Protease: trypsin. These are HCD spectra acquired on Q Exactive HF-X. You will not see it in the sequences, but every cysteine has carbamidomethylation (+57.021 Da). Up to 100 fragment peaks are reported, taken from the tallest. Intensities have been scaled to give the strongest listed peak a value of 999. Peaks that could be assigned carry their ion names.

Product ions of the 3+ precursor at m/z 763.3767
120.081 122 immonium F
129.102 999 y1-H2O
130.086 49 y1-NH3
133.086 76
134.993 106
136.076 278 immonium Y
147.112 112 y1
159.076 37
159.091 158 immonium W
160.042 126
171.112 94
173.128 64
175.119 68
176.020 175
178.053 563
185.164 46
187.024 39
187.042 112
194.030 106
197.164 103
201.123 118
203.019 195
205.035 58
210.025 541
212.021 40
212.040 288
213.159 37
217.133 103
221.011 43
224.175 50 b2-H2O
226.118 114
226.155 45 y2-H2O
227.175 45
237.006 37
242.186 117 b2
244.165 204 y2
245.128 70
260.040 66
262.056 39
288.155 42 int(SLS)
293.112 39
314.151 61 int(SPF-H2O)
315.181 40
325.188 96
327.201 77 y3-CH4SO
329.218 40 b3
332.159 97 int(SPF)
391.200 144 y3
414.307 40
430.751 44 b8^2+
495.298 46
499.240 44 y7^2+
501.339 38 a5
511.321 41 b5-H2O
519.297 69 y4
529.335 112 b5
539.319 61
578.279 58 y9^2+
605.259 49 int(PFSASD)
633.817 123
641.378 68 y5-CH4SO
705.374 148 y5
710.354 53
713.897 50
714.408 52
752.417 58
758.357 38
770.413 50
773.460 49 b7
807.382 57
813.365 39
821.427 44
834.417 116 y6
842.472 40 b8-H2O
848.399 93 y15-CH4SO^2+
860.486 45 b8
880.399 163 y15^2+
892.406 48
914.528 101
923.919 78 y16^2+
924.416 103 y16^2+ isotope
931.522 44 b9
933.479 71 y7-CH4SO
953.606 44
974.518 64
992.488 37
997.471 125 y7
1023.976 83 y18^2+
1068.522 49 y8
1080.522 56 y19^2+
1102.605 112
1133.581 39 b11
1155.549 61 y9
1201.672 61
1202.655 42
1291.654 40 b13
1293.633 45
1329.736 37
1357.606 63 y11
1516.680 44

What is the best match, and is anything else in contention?
KISLSPFSASDSAYEWKM[Oxidation]PK
Estimated probability: 0.99

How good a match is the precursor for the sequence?
Theoretical m/z = 763.3804, thus error = -4.9 ppm.

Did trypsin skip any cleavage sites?
Number missed: 2, directly after K1 and K17.

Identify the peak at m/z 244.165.
Peak at m/z 244.165, assigned y2: the last 2 residues (PK), charge 1+.